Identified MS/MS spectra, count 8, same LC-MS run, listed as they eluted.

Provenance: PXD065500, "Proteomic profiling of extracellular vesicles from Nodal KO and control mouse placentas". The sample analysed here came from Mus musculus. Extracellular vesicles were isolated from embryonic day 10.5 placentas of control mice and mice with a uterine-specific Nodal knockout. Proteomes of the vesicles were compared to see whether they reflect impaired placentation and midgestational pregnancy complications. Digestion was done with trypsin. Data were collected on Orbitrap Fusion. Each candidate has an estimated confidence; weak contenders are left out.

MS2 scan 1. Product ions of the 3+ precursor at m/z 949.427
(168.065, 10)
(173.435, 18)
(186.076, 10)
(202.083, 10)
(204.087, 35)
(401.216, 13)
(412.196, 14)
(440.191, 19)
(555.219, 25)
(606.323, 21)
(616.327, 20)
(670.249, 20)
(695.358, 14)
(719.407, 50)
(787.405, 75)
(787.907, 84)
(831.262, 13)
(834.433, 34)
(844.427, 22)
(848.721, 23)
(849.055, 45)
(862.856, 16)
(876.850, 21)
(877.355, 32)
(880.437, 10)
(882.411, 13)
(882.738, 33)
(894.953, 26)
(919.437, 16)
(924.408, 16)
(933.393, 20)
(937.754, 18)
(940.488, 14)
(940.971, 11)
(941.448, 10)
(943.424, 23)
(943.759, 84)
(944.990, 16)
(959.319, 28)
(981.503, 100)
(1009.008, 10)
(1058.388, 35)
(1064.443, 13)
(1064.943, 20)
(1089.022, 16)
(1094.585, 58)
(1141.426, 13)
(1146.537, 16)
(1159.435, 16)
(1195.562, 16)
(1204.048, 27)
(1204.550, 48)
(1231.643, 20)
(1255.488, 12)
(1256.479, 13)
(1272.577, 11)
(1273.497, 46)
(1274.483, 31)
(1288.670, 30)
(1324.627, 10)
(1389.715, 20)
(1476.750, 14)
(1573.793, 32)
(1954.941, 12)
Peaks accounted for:
| m/z | ion |
|---|---|
| 202.08 | b2 |
| 412.20 | a4 |
| 440.19 | b4 |
| 555.22 | b5 |
| 606.32 | y6 |
| 616.33 | y11^2 |
| 670.25 | b6 |
| 695.36 | y13^2 |
| 719.41 | y7 |
| 787.41 | y15^2 |
| 787.91 | y15^2+i |
| 831.26 | b7 |
| 834.43 | y8 |
| 844.43 | y16^2 |
| 848.72 | y23^3 |
| 849.06 | y23^3+i |
| 876.85 | b16^2 |
| 877.36 | b16^2+i |
| 882.41 | y24^3 |
| 882.74 | y24^3+i |
| 894.95 | y17^2 |
| 933.39 | b17^2 |
| 943.42 | prec-18^3 |
| 943.76 | prec-17^3 |
| 959.32 | b8 |
| 981.50 | y9 |
| 1058.39 | b9 |
| 1064.44 | b19^2 |
| 1064.94 | b19^2+i |
| 1089.02 | y20^2 |
| 1094.59 | y10 |
| 1141.43 | b10-18 |
| 1146.54 | y21^2 |
| 1159.44 | b10 |
| 1204.05 | y22^2 |
| 1204.55 | y22^2+i |
| 1231.64 | y11 |
| 1272.58 | y23^2 |
| 1288.67 | y12 |
| 1389.72 | y13 |
| 1476.75 | y14 |
| 1573.79 | y15 |
Top candidate: SNTHDDC[+58.0055]QVTNPSTGHLFDLSSLSGR
Posterior probability: 90%

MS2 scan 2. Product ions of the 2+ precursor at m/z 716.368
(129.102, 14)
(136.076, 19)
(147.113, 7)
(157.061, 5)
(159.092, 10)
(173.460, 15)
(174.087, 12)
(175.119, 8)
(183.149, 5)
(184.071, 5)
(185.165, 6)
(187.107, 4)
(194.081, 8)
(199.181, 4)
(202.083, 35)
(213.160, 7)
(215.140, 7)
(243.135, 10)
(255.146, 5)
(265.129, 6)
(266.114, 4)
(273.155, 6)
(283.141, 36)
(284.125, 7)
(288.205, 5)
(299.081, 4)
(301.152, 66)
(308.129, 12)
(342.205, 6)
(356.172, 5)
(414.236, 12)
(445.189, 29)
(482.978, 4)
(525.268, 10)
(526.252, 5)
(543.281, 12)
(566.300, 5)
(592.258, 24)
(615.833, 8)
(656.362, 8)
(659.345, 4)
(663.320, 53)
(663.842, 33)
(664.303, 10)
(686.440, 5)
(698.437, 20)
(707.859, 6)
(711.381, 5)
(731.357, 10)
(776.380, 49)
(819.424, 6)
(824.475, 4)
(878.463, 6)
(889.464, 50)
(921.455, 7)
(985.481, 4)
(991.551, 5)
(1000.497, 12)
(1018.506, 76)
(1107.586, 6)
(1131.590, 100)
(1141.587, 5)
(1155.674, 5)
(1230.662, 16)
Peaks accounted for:
| m/z | ion |
|---|---|
| 129.10 | y1-18 |
| 147.11 | y1 |
| 174.09 | a2 |
| 184.07 | b2-18 |
| 185.17 | int. VL-28 |
| 187.11 | int. SV |
| 202.08 | b2 |
| 213.16 | int. VL |
| 215.14 | int. LE-28 |
| 243.14 | int. LE |
| 273.16 | a3 |
| 283.14 | b3-18 |
| 284.13 | b3-17 |
| 299.08 | int. HC[+58.0055] |
| 301.15 | b3 |
| 308.13 | y2 |
| 342.21 | int. VLE |
| 356.17 | int. AFH |
| 414.24 | b4 |
| 445.19 | y3 |
| 525.27 | b5-18 |
| 526.25 | b5-17 |
| 543.28 | b5 |
| 566.30 | y9^2 |
| 592.26 | y4 |
| 615.83 | y10^2 |
| 656.36 | b6 |
| 659.35 | y11^2 |
| 707.86 | prec-17^2 |
| 776.38 | y6 |
| 889.46 | y7 |
| 1000.50 | y8-18 |
| 1018.51 | y8 |
| 1107.59 | b10-17 |
| 1131.59 | y9 |
| 1230.66 | y10 |
Top candidate: NSVLEIIAFHC[+58.0055]K
Posterior probability: 90%

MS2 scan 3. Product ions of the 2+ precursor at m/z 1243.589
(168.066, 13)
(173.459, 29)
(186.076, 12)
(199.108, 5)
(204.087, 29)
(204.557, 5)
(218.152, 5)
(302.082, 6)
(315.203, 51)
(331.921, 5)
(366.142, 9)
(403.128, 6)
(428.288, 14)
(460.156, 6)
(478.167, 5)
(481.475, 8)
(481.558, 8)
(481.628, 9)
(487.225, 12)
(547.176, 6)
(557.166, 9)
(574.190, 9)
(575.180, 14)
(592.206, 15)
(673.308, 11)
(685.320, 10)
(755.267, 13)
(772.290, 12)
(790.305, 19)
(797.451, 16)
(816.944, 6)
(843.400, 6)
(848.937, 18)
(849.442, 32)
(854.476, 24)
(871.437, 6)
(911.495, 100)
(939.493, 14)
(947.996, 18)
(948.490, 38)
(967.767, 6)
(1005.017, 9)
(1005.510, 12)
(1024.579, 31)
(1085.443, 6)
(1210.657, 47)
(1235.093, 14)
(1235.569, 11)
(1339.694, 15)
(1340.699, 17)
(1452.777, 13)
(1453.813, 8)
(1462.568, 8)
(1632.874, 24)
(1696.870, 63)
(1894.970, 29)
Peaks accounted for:
| m/z | ion |
|---|---|
| 199.11 | int. PT |
| 218.15 | y2 |
| 302.08 | b3-18 |
| 315.20 | y3 |
| 403.13 | b4-18 |
| 428.29 | y4 |
| 460.16 | b5-18 |
| 478.17 | b5 |
| 487.23 | int. PM[+15.9949]LE |
| 574.19 | b6-18 |
| 575.18 | b6-17 |
| 592.21 | b6 |
| 673.31 | int. PM[+15.9949]LEW |
| 685.32 | int. PTPM[+15.9949]LE |
| 772.29 | b8-18 |
| 790.31 | b8 |
| 797.45 | y8 |
| 816.94 | y16-64^2 |
| 848.94 | y16^2 |
| 849.44 | y16^2+i |
| 854.48 | y9 |
| 911.50 | y10 |
| 939.49 | y18-17^2 |
| 948.00 | y18^2 |
| 948.49 | y18^2+i |
| 1005.02 | y19^2 |
| 1005.51 | y19^2+i |
| 1024.58 | y11 |
| 1210.66 | y12 |
| 1235.09 | prec-17^2 |
| 1339.69 | y13 |
| 1340.70 | y13+i |
| 1452.78 | y14 |
| 1632.87 | y16-64 |
| 1696.87 | y16 |
| 1894.97 | y18 |
Top candidate: C[+58.0055]SATGNPTPM[+15.9949]LEWIGGPSGQLPAK
Posterior probability: 90%

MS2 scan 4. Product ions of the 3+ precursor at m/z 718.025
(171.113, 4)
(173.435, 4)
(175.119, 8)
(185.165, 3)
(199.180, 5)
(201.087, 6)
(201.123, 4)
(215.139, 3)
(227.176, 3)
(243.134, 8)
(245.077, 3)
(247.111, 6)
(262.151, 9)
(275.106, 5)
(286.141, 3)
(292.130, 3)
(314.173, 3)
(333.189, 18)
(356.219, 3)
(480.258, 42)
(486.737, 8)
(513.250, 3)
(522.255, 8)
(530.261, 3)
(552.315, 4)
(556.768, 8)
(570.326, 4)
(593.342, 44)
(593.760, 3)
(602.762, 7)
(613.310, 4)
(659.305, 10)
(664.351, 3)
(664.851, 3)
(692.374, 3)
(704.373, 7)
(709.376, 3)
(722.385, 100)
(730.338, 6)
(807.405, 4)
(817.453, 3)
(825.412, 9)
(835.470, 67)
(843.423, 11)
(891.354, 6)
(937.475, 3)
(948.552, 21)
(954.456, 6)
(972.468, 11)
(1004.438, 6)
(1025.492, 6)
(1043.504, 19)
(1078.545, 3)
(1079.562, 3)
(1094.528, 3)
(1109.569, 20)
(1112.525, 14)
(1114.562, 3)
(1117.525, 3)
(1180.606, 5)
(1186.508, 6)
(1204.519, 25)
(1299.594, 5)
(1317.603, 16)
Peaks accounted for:
| m/z | ion |
|---|---|
| 175.12 | y1 |
| 199.18 | int. LI-28 |
| 201.09 | b2 |
| 215.14 | int. IE-28 |
| 227.18 | int. LI |
| 243.13 | int. IE |
| 245.08 | int. DE |
| 247.11 | int. C[+58.0055]L-28 |
| 262.15 | y2 |
| 275.11 | int. C[+58.0055]L |
| 314.17 | b3 |
| 333.19 | y3 |
| 356.22 | int. LIE |
| 480.26 | y4 |
| 486.74 | b10^2 |
| 513.25 | b11-18^2 |
| 522.26 | b11^2 |
| 552.32 | b6-18 |
| 570.33 | b6 |
| 593.34 | y5 |
| 593.76 | b12-18^2 |
| 602.76 | b12^2 |
| 659.31 | b13^2 |
| 704.37 | y6-18 |
| 722.39 | y6 |
| 817.45 | y7-18 |
| 825.41 | b9-18 |
| 835.47 | y7 |
| 843.42 | b9 |
| 948.55 | y8 |
| 954.46 | b10-18 |
| 972.47 | b10 |
| 1025.49 | b11-18 |
| 1043.50 | b11 |
| 1109.57 | y9 |
| 1180.61 | y10 |
| 1186.51 | b12-18 |
| 1204.52 | b12 |
| 1299.59 | b13-18 |
| 1317.60 | b13 |
Top candidate: EAIKGAGTDEAC[+58.0055]LIEIFASR
Posterior probability: 90%

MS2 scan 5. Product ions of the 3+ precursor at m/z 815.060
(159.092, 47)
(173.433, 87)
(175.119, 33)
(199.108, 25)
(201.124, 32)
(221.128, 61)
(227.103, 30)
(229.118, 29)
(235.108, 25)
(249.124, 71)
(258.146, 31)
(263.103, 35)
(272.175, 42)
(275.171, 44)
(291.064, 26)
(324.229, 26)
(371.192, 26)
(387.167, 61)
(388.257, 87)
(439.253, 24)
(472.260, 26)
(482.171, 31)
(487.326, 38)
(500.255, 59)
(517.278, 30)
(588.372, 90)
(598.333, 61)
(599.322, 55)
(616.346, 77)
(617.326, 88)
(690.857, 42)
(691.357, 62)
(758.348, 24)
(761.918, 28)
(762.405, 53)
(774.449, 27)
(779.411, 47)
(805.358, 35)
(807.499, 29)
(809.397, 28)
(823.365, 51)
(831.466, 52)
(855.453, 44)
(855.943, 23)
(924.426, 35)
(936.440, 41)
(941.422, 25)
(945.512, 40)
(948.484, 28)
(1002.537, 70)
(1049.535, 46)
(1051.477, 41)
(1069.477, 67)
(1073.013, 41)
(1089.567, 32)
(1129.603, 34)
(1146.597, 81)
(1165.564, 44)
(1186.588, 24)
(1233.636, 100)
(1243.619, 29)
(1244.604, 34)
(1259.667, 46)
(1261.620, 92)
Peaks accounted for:
| m/z | ion |
|---|---|
| 159.09 | imm W |
| 201.12 | int. TV |
| 229.12 | int. ID |
| 258.15 | y2-17 |
| 275.17 | y2 |
| 291.06 | int. C[+58.0055]E |
| 387.17 | b3-17 |
| 388.26 | y3 |
| 487.33 | y4 |
| 500.26 | b4-17 |
| 517.28 | b4 |
| 588.37 | y5 |
| 598.33 | b5-18 |
| 599.32 | b5-17 |
| 616.35 | b5 |
| 774.45 | y6 |
| 779.41 | b6 |
| 831.47 | y7 |
| 945.51 | y8 |
| 1002.54 | y9 |
| 1069.48 | b8 |
| 1089.57 | y10 |
| 1146.60 | y11 |
| 1243.62 | y12-18 |
| 1244.60 | y12-17 |
| 1261.62 | y12 |
Top candidate: QQFLVYC[+58.0055]EIDGSGNGWTVLQK
Posterior probability: 90%

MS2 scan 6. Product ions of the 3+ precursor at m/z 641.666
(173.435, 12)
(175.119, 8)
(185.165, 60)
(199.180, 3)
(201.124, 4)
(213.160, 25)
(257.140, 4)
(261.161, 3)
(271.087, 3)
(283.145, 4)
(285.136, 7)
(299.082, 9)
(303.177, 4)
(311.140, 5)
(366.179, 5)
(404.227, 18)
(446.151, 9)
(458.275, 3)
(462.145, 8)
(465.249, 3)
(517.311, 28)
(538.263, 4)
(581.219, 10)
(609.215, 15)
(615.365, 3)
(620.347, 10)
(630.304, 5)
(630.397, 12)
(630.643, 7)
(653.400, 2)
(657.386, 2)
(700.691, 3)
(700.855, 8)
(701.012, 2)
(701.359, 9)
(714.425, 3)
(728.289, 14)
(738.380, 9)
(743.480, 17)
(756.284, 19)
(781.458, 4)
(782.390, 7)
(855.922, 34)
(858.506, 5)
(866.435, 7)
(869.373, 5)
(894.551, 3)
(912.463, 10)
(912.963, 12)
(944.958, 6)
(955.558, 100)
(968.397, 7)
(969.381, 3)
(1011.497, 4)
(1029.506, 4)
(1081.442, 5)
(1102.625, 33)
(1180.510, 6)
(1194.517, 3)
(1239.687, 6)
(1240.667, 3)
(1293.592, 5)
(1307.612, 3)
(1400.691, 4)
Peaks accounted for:
| m/z | ion |
|---|---|
| 175.12 | y1 |
| 185.17 | a2 |
| 213.16 | b2 |
| 257.14 | int. HF-28 |
| 261.16 | int. LF |
| 271.09 | int. C[+58.0055]H-28 |
| 283.15 | int. FY-28 |
| 285.14 | int. HF |
| 299.08 | int. C[+58.0055]H |
| 303.18 | y2 |
| 311.14 | int. FY |
| 404.23 | y3 |
| 446.15 | int. C[+58.0055]HF |
| 462.15 | int. YC[+58.0055]H |
| 517.31 | y4 |
| 609.22 | int. FYC[+58.0055]H |
| 620.35 | y10^2 |
| 630.40 | y5 |
| 700.86 | y11^2 |
| 701.36 | y11^2+i |
| 743.48 | y6 |
| 782.39 | y12^2 |
| 855.92 | y13^2 |
| 858.51 | y7 |
| 866.44 | b14-17^2 |
| 912.46 | y14^2 |
| 912.96 | y14^2+i |
| 955.56 | y8 |
| 1102.63 | y9 |
| 1180.51 | b9 |
| 1239.69 | y10 |
| 1293.59 | b10 |
| 1400.69 | y11 |
Top candidate: VLFYC[+58.0055]HFPDLLLTQR
Posterior probability: 90%
Another precursor seems to contribute: LLQQVAQIYQSIEFSR (3+, m/z 641.68): y4 538.26, b6 653.40, y6 738.38, b7 781.46, b8 894.55, y8 1029.51

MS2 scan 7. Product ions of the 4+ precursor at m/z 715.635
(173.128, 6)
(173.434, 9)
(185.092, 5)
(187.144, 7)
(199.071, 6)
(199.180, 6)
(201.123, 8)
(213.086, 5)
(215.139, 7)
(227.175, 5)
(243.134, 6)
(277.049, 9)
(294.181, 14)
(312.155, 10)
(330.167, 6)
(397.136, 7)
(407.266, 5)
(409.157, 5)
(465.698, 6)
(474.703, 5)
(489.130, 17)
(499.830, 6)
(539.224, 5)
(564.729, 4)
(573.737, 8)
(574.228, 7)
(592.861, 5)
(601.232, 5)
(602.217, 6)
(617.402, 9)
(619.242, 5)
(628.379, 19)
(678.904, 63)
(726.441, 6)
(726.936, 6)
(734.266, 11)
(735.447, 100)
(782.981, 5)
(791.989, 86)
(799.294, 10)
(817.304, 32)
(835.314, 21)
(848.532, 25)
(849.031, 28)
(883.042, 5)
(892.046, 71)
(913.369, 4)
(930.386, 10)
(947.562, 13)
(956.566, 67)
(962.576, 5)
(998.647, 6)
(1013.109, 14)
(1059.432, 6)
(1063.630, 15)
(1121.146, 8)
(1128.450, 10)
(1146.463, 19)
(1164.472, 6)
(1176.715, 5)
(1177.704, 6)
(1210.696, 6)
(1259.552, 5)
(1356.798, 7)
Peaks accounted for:
| m/z | ion |
|---|---|
| 173.13 | int. SL-28 |
| 187.14 | int. TL-28 |
| 199.18 | int. LL-28 |
| 201.12 | int. SL |
| 213.09 | b2-17 |
| 215.14 | int. TL |
| 227.18 | int. LL |
| 243.13 | int. LE |
| 277.05 | int. C[+58.0055]D |
| 294.18 | y2 |
| 312.16 | int. LDT-18 |
| 330.17 | int. LDT |
| 407.27 | y3 |
| 489.13 | b4-17 |
| 499.83 | y8^2 |
| 592.86 | y10^2 |
| 601.23 | b5-18 |
| 602.22 | b5-17 |
| 617.40 | y5 |
| 619.24 | b5 |
| 628.38 | y11^2 |
| 678.90 | y12^2 |
| 726.44 | y13-18^2 |
| 726.94 | y13-17^2 |
| 734.27 | b6 |
| 735.45 | y13^2 |
| 782.98 | y14-18^2 |
| 791.99 | y14^2 |
| 817.30 | b7-18 |
| 835.31 | b7 |
| 848.53 | y15^2 |
| 849.03 | y15^2+i |
| 883.04 | y16-18^2 |
| 892.05 | y16^2 |
| 930.39 | b8-18 |
| 947.56 | y17-18^2 |
| 956.57 | y17^2 |
| 998.65 | y8 |
| 1013.11 | y18^2 |
| 1059.43 | b9-18 |
| 1063.63 | y19^2 |
| 1121.15 | y20^2 |
| 1146.46 | b10-18 |
| 1164.47 | b10 |
| 1259.55 | b11-18 |
| 1356.80 | y12 |
Top candidate: QTC[+58.0055]DLDTLESLLLTAADRPKPLLFK
Posterior probability: 90%

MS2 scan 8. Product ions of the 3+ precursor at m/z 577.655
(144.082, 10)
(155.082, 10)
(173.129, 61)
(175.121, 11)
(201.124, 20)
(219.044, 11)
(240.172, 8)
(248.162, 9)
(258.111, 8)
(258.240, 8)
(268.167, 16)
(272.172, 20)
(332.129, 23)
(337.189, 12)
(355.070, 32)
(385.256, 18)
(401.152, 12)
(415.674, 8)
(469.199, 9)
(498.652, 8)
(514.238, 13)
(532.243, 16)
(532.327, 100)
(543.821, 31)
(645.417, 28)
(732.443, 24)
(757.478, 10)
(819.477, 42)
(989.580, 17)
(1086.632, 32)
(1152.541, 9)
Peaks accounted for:
| m/z | ion |
|---|---|
| 155.08 | int. PG |
| 173.13 | a2 |
| 175.12 | y1 |
| 201.12 | b2 |
| 219.04 | int. C[+58.0055]G |
| 268.17 | int. IPG |
| 272.17 | y2 |
| 332.13 | int. LC[+58.0055]G |
| 385.26 | y3 |
| 401.15 | b4-18 |
| 514.24 | b5-18 |
| 532.24 | b5 |
| 532.33 | y4 |
| 543.82 | y10^2 |
| 645.42 | y5 |
| 732.44 | y6 |
| 819.48 | y7 |
| 989.58 | y9 |
| 1086.63 | y10 |
Top candidate: SLC[+58.0055]GLIPGLSSIFLPR
Posterior probability: 90%